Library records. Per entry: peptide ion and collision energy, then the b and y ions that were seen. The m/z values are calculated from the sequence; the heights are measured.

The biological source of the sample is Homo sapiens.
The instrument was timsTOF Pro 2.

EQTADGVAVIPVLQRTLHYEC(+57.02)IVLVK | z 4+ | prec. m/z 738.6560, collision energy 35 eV
984.559   100 "y16 2+"
701.310   33 "b7"
1126.153   31 "y19 2+"
1041.101   26 "y17 2+"
1175.688   23 "y20 2+"
602.242   21 "b6"
886.498   20 "y14 2+"
772.347   20 "b8"
731.448   18 "y6"
1204.198   17 "y21 2+"
580.810   16 "y9 2+"
1023.554   16 "y8"
359.156   15 "b3"
1261.712   15 "y22 2+"
936.032   15 "y15 2+"
1090.635   13 "y18 2+"
871.416   12 "b9"
359.265   12 "y3"
458.334   10 "y4"
1081.552   9 "b11"
860.491   8 "y7"
984.500   8 "b10"
1160.613   3 "y9"

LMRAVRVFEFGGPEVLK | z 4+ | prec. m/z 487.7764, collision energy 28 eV
682.369   100 "b12 2+"
653.858   89 "b11 2+"
551.813   85 "b9 2+"
364.223   78 "b6 2+"
293.184   62 "y5 2+"
413.758   62 "b7 2+"
699.404   50 "y7"
625.347   46 "b10 2+"
245.132   43 "b2"
321.695   42 "y6 2+"
487.292   42 "b8 2+"
488.308   39 "y4"
642.382   29 "y6"
359.265   25 "y3"
401.233   19 "b3"
727.440   18 "b6"
795.417   15 "b14 2+"
585.361   12 "y5"

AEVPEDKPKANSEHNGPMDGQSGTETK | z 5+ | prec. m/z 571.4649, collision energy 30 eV
622.304   100 "y6"
535.272   66 "y5"
478.251   40 "y4"
750.363   38 "y7"
966.449   37 "b18 2+"
698.341   35 "b13 2+"
377.203   33 "y3"
852.403   21 "b16 2+"
922.411   21 "y9"
807.384   5 "y8"
1042.969   4 "y20 2+"

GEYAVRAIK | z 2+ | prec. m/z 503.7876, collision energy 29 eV
820.504   100 "y7"
657.441   81 "y6"
350.135   57 "b3"
260.197   53 "y2"
860.462   49 "b8"
586.404   45 "y5"
676.341   40 "b6"
421.172   40 "b4"
487.335   36 "y4"
747.378   33 "b7"

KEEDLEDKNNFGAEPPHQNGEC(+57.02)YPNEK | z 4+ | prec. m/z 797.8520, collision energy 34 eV
608.278   100 "b10 2+"
913.892   97 "y16 2+"
1044.447   92 "y18 2+"
710.323   81 "b12 2+"
487.251   72 "y4"
996.409   69 "y8"
555.730   65 "y9 2+"
987.426   65 "y17 2+"
859.368   61 "b7"
987.463   46 "b8"
502.214   45 "b4"
1110.452   45 "y9"
681.812   16 "b11 2+"
1472.622   7 "y12"

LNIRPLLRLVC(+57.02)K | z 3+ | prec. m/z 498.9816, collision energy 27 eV
675.397   100 "y5"
488.824   74 "b8 2+"
410.774   74 "b7 2+"
307.143   67 "y2"
674.916   55 "b11 2+"
545.366   54 "b9 2+"
634.405   53 "y10 2+"
707.456   50 "b6"
788.481   49 "y6"
820.540   47 "b7"
901.565   45 "y7"
497.319   44 "b4"
594.901   41 "b10 2+"
499.813   36 "y8 2+"
691.427   32 "y11 2+"
519.296   24 "y4"
998.618   17 "y8"
594.372   5 "b5"

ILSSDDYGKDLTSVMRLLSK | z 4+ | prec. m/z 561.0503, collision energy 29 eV
517.805   100 "y9 2+"
547.754   91 "b10 2+"
467.281   90 "y8 2+"
920.977   83 "y16 2+"
891.441   80 "b16 2+"
747.455   79 "y6"
1008.009   74 "y18 2+"
234.145   72 "y2"
933.555   71 "y8"
863.464   67 "y15 2+"
347.229   54 "y3"
964.493   52 "y17 2+"
314.207   49 "b3"
805.950   48 "y14 2+"
724.419   46 "y13 2+"
846.523   40 "y7"
616.414   34 "y5"
1034.603   32 "y9"
695.908   31 "y12 2+"
460.313   27 "y4"
574.347   11 "y10 2+"

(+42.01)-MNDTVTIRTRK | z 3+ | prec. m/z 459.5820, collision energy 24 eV
602.344   100 "y10 2+"
545.322   41 "y9 2+"
487.809   32 "y8 2+"
387.751   7 "y6 2+"
437.285   7 "y7 2+"
337.227   7 "y5 2+"
403.128   6 "b3"
404.262   5 "y3"
560.363   4 "y4"
603.244   4 "b5"
774.494   2 "y6"
873.563   2 "y7"
288.101   1 "b2"

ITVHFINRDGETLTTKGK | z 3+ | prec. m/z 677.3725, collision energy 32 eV
849.944   100 "b15 2+"
433.277   92 "y4"
908.489   92 "y16 2+"
491.285   82 "b8 2+"
913.992   82 "b16 2+"
790.426   76 "y14 2+"
548.799   68 "b9 2+"
858.955   68 "y15 2+"
799.420   65 "b14 2+"
748.456   63 "y7"
598.335   59 "b5"
660.349   35 "y12 2+"

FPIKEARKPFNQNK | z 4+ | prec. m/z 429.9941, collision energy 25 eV
680.378   100 "y11 2+"
736.920   66 "y12 2+"
503.257   61 "y4"
551.809   58 "y9 2+"
616.331   55 "y10 2+"
534.322   47 "b9 2+"
747.378   29 "y6"

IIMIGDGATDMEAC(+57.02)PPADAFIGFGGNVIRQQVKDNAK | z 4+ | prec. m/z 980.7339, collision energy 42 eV
528.321   100 "b5"
996.045   96 "y18 2+"
771.407   93 "b8"
1173.122   82 "y22 2+"
922.510   79 "y17 2+"
1089.077   79 "y20 2+"
1031.563   78 "y19 2+"
987.482   77 "b10"
358.216   76 "b3"
1318.602   72 "b13"
643.348   65 "b6"
872.455   63 "b9"
471.300   58 "b4"
1118.522   56 "b11"
802.442   51 "y7"
1221.648   18 "y23 2+"
1478.632   8 "b14"

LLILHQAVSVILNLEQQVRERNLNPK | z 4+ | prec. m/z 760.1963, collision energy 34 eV
926.013   100 "y15 2+"
718.461   64 "b6"
755.908   64 "y12 2+"
982.555   64 "y16 2+"
869.471   60 "y14 2+"
395.253   59 "b7 2+"
444.787   57 "b8 2+"
594.379   53 "b11 2+"
590.402   49 "b5"
537.837   43 "b10 2+"
870.479   43 "y7"
340.259   39 "b3"
888.567   39 "b8"
691.387   38 "y11 2+"
741.437   33 "y6"
471.293   32 "y4"
789.498   30 "b7"
371.222   29 "y6 2+"
975.599   29 "b9"
1125.649   29 "y9"
1074.667   28 "b10"
1075.606   20 "y18 2+"
707.943   16 "b13 2+"
563.328   10 "y9 2+"

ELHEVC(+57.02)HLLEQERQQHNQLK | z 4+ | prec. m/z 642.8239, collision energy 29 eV
566.284   100 "b9 2+"
453.200   97 "b7 2+"
380.193   92 "b3"
509.742   82 "b8 2+"
832.447   74 "y13 2+"
775.905   68 "y12 2+"
900.977   67 "y14 2+"
1030.526   61 "y16 2+"
719.363   56 "y11 2+"
630.806   55 "b10 2+"
965.465   38 "b15 2+"
654.842   36 "y10 2+"
768.334   35 "b6"
1260.604   28 "b10"

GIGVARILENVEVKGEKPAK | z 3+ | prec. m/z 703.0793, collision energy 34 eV
664.364   100 "y12 2+"
856.525   65 "y8"
542.822   58 "y10 2+"
315.203   56 "y3"
428.766   56 "y8 2+"
379.232   51 "y7 2+"
629.362   48 "y6"
599.843   47 "y11 2+"
832.970   44 "b16 2+"
512.301   42 "b10 2+"
626.356   42 "b12 2+"
561.835   41 "b11 2+"
1084.636   40 "y10"
985.568   36 "y9"
981.063   34 "b19 2+"
1023.595   32 "b10"
667.425   30 "b7"
720.906   30 "y13 2+"
897.018   30 "b17 2+"
909.552   30 "b9"
554.341   29 "b6"
1350.774   29 "b13"
1122.663   26 "b11"
1251.706   26 "b12"
780.509   22 "b8"
777.448   20 "y14 2+"
969.063   20 "y18 2+"
757.457   20 "y7"
1198.679   13 "y11"